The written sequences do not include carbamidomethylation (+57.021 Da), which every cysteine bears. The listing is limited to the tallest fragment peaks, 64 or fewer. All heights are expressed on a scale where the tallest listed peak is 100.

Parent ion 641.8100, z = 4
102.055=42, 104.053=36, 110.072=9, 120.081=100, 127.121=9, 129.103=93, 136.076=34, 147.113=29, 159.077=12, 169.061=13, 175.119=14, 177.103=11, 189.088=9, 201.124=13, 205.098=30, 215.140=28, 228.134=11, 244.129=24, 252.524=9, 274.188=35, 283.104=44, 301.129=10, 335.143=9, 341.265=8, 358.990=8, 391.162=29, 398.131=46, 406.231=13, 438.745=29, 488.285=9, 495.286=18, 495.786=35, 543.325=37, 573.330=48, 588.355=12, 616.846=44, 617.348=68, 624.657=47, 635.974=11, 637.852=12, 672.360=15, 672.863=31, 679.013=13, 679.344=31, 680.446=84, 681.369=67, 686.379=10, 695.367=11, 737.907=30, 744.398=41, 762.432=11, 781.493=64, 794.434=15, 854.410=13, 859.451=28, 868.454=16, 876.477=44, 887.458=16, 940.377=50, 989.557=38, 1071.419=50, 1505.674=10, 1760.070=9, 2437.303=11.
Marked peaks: a1 102.055; Imm-M 104.053; Imm-H 110.072; y1-18 129.103; Imm-Y 136.076; y1 147.113; a2 159.077; b2-18 169.061; int. TS 189.088; int. IN 228.134; int. KD 244.129; b3-18 283.104; int. YH 301.129; b4-18 398.131; y4 406.231; y8^2 438.745; y9^2 495.286; y9^2 isotope 495.786; y11^2 573.330; y12^2 616.846; y12^2 isotope 617.348; y17^3 624.657; y13-18^2 672.360; y13-17^2 672.863; y18^3 679.013; y18^3 isotope 679.344; y13^2 681.369; y14^2 737.907; y7 762.432; y15-18^2 794.434; y8-17 859.451; y8 876.477; b8-18 940.377; y9 989.557; b9-18 1071.419
Best candidate: EGNDLYHEMIESGVINLKDATSK as its M+1 isotope, probability 0.90
Monoisotopic mass: 2562.2272 Da | Bonds covered: 11 of 22 | Protein: ATP synthase F(1) complex subunit beta, mitochondrial (ATP5F1B, P06576) | Taxon: Homo sapiens | Neutral mass: 2563.211 Da (M+1 peak) | Stretches of unproven order: E1-L5, H7-M9, G13-V14, L17-D19, A20-S22

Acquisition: Material from Homo sapiens was analysed. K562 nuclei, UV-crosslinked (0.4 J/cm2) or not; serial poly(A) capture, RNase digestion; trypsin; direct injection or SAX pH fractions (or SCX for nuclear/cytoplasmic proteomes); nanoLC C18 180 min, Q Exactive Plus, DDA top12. Experimental condition: strain: K562; material: nuclear fraction; extract: total protein; method: nanoLC-MS/MS Q Exactive Plus, data-dependent. Peptides were generated by digestion with trypsin. Precursors were fragmented using HCD.